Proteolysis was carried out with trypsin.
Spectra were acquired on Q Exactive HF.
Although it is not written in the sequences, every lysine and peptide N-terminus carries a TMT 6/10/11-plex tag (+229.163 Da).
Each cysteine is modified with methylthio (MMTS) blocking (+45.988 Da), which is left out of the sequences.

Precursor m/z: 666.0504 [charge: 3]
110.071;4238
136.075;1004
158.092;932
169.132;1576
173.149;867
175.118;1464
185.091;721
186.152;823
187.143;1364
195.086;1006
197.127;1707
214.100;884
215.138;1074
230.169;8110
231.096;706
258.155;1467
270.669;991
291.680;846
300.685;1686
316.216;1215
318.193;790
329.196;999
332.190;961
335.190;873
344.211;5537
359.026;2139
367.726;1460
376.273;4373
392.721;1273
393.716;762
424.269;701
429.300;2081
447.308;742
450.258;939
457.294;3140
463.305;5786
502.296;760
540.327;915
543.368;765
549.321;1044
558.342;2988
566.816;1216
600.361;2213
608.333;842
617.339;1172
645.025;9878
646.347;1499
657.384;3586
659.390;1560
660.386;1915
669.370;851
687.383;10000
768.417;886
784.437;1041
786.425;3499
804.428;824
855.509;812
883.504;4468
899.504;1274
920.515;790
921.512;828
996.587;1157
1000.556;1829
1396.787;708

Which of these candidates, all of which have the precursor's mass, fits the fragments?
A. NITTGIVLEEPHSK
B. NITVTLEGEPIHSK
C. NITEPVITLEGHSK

C; NITEPVITLEGHSK. b and y ions that find a matching peak: 9 for A, 9 for B and 19 for C.

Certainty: 0.99
What each peak is:
* 687.383 = b4
* 230.169 = intact tag
* 463.305 = y2
* 344.211 = b1
* 883.504 = b6
* 376.273 = y1
* 110.071 = immonium H
* 657.384 = y4
* 786.425 = y5
* 457.294 = b2
* 558.342 = b3
* 600.361 = y3
* 429.300 = a2
* 1000.556 = y7
* 197.127 = internal PV
* 300.685 = y3^2+
* 169.132 = internal PV-CO
* 659.390 = a4
* 187.143 = internal IT-CO
* 899.504 = y6
* 316.216 = a1
* 996.587 = b7
* 215.138 = internal IT
* 784.437 = b5
* 195.086 = internal GH
* 329.196 = y4^2+
* 450.258 = y6^2+
* 540.327 = b3-H2O
* 768.417 = y5-H2O
* 669.370 = b4-H2O
* 291.680 = y3-H2O^2+
* 855.509 = a6
* 393.716 = y5^2+
* 1396.787 = b11
* 231.096 = internal TE